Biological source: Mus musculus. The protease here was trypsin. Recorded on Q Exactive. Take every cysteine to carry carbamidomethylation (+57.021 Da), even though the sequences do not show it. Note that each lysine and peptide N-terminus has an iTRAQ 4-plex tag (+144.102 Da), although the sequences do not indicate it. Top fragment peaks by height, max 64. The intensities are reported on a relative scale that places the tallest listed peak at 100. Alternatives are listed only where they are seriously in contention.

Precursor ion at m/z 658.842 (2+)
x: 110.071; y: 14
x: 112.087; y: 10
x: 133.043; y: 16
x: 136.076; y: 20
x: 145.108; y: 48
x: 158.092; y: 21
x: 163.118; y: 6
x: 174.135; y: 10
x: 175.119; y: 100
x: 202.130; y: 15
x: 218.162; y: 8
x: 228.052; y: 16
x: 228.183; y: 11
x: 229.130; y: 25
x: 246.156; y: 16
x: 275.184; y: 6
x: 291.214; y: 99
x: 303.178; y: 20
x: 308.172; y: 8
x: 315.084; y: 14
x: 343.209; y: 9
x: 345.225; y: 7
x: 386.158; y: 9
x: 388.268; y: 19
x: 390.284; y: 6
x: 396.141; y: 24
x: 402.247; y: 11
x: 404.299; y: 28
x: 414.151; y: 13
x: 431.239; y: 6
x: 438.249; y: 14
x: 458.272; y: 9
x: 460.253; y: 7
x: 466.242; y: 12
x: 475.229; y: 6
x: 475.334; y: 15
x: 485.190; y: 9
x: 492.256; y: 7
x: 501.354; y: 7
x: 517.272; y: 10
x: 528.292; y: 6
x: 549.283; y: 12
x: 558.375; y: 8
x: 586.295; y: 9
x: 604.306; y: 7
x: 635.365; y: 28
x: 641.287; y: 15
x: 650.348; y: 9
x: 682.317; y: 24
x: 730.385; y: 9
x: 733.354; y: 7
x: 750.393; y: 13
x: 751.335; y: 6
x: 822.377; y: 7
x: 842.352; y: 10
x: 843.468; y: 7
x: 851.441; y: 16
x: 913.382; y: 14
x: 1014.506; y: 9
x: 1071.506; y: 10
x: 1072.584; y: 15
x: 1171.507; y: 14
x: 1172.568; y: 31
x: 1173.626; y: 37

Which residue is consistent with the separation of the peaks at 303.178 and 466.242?
The residue matching the gap of 163.064 is tyrosine (Y), residue mass 163.063.

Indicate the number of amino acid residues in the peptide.
9 residues long.

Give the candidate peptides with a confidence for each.
GTYTDCAIK (prob. 99%)

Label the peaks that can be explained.
y1 = 291.214, y2 = 404.299, y3 = 475.334, y4 = 635.365, y5 = 750.393, y6 = 851.441, y7 = 1014.506, b1 = 202.130, b2 = 303.178, b3 = 466.242, b5 = 682.317, b6 = 842.352, b7 = 913.382, b4-18 = 549.283, a1 = 174.135, a2 = 275.184, a3 = 438.249, imm(C(cam)) = 133.043, imm(Y) = 136.076, cleaved tag = 145.108

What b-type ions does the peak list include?
b1, b2, b3, b5, b6 and b7.

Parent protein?
Collagen alpha-1(VI) chain (Col6a1, Q04857), residues 125 to 133.

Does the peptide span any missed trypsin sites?
No site was missed.

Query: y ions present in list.
y1, y2, y3, y4, y5, y6 and y7.